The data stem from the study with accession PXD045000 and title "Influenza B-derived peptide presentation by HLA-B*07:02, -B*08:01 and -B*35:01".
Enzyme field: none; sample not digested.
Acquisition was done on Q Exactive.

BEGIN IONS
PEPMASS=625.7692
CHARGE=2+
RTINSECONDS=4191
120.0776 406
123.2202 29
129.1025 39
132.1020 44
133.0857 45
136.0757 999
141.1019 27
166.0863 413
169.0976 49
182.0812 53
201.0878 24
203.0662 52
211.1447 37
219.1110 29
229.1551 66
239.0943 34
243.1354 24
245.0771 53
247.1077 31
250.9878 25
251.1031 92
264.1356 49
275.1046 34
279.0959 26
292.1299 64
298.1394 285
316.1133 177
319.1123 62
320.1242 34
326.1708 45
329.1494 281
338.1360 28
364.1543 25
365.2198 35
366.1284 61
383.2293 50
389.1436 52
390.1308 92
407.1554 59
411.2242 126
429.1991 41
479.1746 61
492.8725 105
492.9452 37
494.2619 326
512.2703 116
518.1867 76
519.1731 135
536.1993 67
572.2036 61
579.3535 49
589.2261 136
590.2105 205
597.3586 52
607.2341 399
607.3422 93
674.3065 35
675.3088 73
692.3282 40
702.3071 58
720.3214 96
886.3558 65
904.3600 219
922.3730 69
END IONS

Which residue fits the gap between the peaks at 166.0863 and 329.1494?
A residue mass of 163.0633, that of tyrosine (Y), matches the observed gap of 163.0631.

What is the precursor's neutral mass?
The neutral mass is 1249.524 Da, from (m/z − 1.00728) × 2.

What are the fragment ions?
imm. Y (136.0757); y1 (166.0863); b5 (607.2341); y2 (329.1494); b8-H2O (904.3600); b5-NH3 (590.2105); internal DEA (316.1133); b5-H2O (589.2261); b4-NH3 (519.1731); b6 (720.3214); b3-NH3 (390.1308); internal YD-CO (251.1031); b4-H2O (518.1867); b8 (922.3730); b4 (536.1993); b2 (292.1299); internal SDY (366.1284); internal YDEA (479.1746); b3 (407.1554); b6-H2O (702.3071); internal DE (245.0771); b3-H2O (389.1436); internal SD (203.0662); a2 (264.1356); internal DEAI (429.1991); a6 (692.3282); b2-NH3 (275.1046); internal YD (279.0959); internal EA (201.0878)

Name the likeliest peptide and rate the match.
1. QYDEAISDYF: 0.99

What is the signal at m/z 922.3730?
m/z 922.3730, ion b8, the first 8 residues (QYDEAISD), charge 1+.

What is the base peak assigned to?
m/z 136.0757: imm. Y, the immonium ion of tyrosine.